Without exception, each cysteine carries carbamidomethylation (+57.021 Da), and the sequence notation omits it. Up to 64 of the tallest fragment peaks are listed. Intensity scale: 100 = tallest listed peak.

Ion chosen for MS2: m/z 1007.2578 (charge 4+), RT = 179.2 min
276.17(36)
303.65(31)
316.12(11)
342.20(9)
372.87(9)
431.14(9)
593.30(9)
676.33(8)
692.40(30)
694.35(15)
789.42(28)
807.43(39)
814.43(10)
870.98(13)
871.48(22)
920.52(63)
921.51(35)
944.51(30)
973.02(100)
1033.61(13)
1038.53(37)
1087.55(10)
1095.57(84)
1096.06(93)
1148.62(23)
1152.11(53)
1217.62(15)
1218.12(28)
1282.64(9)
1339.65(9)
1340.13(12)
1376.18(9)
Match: LNHVETLILDEADEMLNMGFLEDIEAIISRVPETR
How sure: 99%
Modified residues: none; Bond coverage: 17 of 34; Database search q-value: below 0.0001; Measured neutral mass: 4025.002 Da; Order not shown by the fragments: L1-E5, E11-A12, D13-E14, E22-D23, I24-E33, T34-R35
Matched peaks: {"y2": 276.17, "internal DEA": 316.12, "internal ILD": 342.20, "internal DEAD": 431.14, "b5": 593.30, "b6-18": 676.33, "y12(2+)": 692.40, "b6": 694.35, "b7-18": 789.42, "b7": 807.43, "y14(2+)": 814.43, "y15(2+)": 870.98, "y15(2+) iso1": 871.48, "b8": 920.52, "y16(2+)": 944.51, "y17(2+)": 973.02, "b9": 1033.61, "y18(2+)": 1038.53, "y19(2+)": 1095.57, "b10": 1148.62, "y20(2+)": 1152.11, "y21(2+)": 1217.62, "y21(2+) iso1": 1218.12, "y23(2+)": 1339.65}

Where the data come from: Species of origin: Streptococcus mutans serotype C. The sample: material: cytoplasmic membrane; medium: Terleckyj defined medium; genotype: sfp deletion. Digestion enzyme: trypsin. Data acquired on Q Exactive HF.